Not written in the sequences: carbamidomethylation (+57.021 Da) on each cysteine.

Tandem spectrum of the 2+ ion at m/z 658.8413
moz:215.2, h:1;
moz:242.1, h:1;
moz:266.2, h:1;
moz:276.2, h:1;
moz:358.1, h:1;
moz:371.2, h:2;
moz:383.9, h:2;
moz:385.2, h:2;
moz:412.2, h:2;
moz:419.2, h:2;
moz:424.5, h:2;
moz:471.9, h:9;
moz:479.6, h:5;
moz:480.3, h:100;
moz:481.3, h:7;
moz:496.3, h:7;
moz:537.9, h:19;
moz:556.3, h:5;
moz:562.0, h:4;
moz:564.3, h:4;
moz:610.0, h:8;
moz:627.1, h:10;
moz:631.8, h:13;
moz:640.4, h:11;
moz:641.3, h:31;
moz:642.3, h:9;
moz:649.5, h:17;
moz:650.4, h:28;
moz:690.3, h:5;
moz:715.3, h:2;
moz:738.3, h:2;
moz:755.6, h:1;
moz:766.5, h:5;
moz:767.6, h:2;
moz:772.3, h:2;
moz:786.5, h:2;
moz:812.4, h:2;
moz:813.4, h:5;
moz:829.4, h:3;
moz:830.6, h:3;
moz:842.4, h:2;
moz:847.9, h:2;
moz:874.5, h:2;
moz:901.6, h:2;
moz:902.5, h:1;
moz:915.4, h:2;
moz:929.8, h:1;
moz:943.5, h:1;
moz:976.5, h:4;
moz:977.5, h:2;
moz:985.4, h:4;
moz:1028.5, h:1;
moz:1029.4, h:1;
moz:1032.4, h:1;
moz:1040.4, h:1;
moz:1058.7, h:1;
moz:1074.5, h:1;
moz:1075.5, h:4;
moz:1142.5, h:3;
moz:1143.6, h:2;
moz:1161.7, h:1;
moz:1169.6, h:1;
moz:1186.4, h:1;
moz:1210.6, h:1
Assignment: IEDLRQCLNR
Confidence: very high, 99%
PTMs: only the fixed ones
Chemical formula: C53H93N19O18S
Error: +1.0 ppm
Intensity explained: 44%
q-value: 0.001
From protein: Liprin-beta-1 (PPFIBP1, Q86W92)
Protein positions: 326-335
Species: Homo sapiens
Observed mass: 1315.668 Da
Annotated peaks:
y7(2+) 480.3
y8(2+) 537.9
precursor-18(2+) 649.5
b5 627.1
b5-17 610.0
y5 690.3
y4 562.0
b9 1142.5
y3-17 385.2
b9 isotope 1143.6

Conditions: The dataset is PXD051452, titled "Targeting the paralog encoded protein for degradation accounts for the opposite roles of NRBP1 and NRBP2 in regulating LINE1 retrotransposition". Derived from Homo sapiens. Conditions of this sample: strain: MCF-7; material: cells; extract: immunoprecipitate, in-gel trypsin digest. Digestion was done with trypsin. Low-resolution MS/MS; allow 0.5 m/z on fragment masses.